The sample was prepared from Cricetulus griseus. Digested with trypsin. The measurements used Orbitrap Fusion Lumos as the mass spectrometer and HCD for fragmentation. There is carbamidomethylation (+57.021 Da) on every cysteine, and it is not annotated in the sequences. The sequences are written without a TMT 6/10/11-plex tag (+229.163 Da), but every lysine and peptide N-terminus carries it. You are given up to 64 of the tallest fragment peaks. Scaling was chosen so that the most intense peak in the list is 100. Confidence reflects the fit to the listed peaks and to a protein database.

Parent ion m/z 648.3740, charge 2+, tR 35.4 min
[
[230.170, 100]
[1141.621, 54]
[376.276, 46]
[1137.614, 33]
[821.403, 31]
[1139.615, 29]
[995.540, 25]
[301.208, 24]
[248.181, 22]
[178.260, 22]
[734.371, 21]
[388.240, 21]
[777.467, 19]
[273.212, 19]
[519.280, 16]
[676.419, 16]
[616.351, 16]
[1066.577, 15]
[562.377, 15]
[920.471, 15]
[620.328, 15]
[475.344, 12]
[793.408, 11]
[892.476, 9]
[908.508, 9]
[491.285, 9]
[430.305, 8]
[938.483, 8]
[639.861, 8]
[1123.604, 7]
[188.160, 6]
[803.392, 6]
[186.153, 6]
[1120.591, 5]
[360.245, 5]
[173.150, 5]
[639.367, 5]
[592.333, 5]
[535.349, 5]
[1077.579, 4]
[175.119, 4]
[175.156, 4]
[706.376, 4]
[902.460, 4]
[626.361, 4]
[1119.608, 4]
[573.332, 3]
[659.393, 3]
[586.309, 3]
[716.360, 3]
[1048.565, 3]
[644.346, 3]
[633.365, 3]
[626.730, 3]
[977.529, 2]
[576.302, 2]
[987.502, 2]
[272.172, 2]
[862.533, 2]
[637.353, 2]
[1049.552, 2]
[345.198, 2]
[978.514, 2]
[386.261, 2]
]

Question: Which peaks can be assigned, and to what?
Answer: 230.170 is intact tag; 273.212 is a1+; 301.208 is b1+; 360.245 is a2+; 376.276 is y1+; 388.240 is b2+; 475.344 is y2+; 491.285 is a3+; 519.280 is b3+; 562.377 is y3+; 592.333 is a4+; 620.328 is b4+; 639.367 is precursor-H2O++; 639.861 is precursor-NH3++; 659.393 is y4-NH3+; 676.419 is y4+; 706.376 is a5+; 716.360 is b5-H2O+; 734.371 is b5+; 777.467 is y5+; 793.408 is a6+; 803.392 is b6-H2O+; 821.403 is b6+; 892.476 is a7+; 902.460 is b7-H2O+; 908.508 is y6+; 920.471 is b7+; 977.529 is y7-H2O+; 978.514 is y7-NH3+; 995.540 is y7+

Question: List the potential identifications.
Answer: ASMTNSVK [high]